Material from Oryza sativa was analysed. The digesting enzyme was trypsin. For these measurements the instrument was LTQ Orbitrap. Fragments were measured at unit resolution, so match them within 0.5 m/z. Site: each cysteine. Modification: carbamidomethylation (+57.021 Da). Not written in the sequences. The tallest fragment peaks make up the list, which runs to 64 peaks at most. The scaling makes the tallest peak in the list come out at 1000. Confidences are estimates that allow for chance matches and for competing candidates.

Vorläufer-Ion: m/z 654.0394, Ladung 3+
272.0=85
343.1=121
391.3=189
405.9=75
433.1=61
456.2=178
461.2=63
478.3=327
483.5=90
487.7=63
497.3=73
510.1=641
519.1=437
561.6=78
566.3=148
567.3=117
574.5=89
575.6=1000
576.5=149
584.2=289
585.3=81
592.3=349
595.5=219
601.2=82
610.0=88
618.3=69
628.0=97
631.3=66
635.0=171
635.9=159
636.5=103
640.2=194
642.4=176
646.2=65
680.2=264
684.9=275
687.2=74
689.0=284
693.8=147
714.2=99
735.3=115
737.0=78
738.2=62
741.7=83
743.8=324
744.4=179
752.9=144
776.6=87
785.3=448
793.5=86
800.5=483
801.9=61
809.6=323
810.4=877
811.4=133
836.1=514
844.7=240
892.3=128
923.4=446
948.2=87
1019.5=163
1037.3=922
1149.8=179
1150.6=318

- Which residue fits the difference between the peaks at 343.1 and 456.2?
  Gap: 113.1 | Match: leucine or isoleucine (L/I) | Residue mass: 113.1

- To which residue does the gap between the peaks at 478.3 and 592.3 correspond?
  A difference of 114.0 is observed; it matches asparagine (N), residue mass 114.0.

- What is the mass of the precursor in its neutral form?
  1959.096 Da, calculated as (m/z − 1.00728) × 3.

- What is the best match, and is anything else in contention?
  TGLALQPIATAIFANSPFK
Confidence in the match: secure, 99%
Alternatives: none close

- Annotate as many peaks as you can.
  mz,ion
391.3,y3
478.3,y4
592.3,y5
810.4,y7
405.9,y7²⁺
923.4,y8
689.0,y13²⁺
752.9,y14²⁺
809.6,y15²⁺
272.0,b3
343.1,b4
456.2,b5
584.2,b6
1037.3,b11
519.1,b11²⁺
1150.6,b12
575.6,b12²⁺
684.9,b14²⁺
785.3,b16²⁺
461.2,y4-NH3
646.2,y6-NH3
631.3,y12-H2O²⁺
566.3,b6-H2O
585.3,b6 M+1
811.4,y7 M+1

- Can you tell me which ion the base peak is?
  Peak at m/z 575.6, assigned b12²⁺: the first 12 residues (TGLALQPIATAI), charge 2+.